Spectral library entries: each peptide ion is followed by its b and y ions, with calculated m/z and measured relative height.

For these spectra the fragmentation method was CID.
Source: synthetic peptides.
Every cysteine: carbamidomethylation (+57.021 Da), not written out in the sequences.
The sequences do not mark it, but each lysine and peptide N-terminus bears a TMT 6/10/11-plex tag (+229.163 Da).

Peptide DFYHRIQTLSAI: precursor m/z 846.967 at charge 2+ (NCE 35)
(345.197, 27) b1
(492.266, 7) b2
(504.303, 2) y5
(519.806, 1) y9++
(531.290, 5) b6++
(595.319, 14) b7++
(601.338, 1) y10++
(632.361, 12) y6
(645.843, 24) b8++
(655.329, 16) b3
(674.872, 5) y11++
(702.385, 68) b9++
(745.445, 43) y7
(781.420, 100) b11++
(792.388, 16) b4
(901.547, 11) y8
(948.489, 7) b5
(1038.605, 18) y9
(1061.573, 7) b6
(1189.632, 8) b7
(1201.669, 12) y10
(1290.679, 2) b8
(1348.737, 29) y11
(1403.763, 1) b9

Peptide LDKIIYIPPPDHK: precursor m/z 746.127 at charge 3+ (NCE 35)
(363.211, 3) y4++
(376.276, 4) y1
(408.273, 2) b3++
(411.737, 13) y5++
(458.281, 3) b2
(460.264, 37) y6++
(464.815, 4) b4++
(513.335, 17) y2
(516.806, 1) y7++
(521.357, 9) b5++
(602.889, 31) b6++
(628.362, 1) y3
(659.431, 100) b7++
(707.957, 8) b8++
(725.414, 10) y4
(822.467, 11) y5
(862.524, 4) b11++
(890.050, 4) y11++
(919.520, 42) y6
(947.564, 1) y12++
(1032.604, 3) y7
(1041.707, 4) b5
(1195.667, 2) y8
(1204.771, 4) b6
(1317.855, 19) b7

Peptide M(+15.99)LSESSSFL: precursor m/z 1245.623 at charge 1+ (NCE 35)
(377.206, 6) b1
(490.290, 11) b2
(577.322, 12) b3
(706.364, 36) b4
(793.396, 28) b5
(869.425, 4) y8
(880.428, 38) b6
(967.460, 64) b7
(1114.529, 100) b8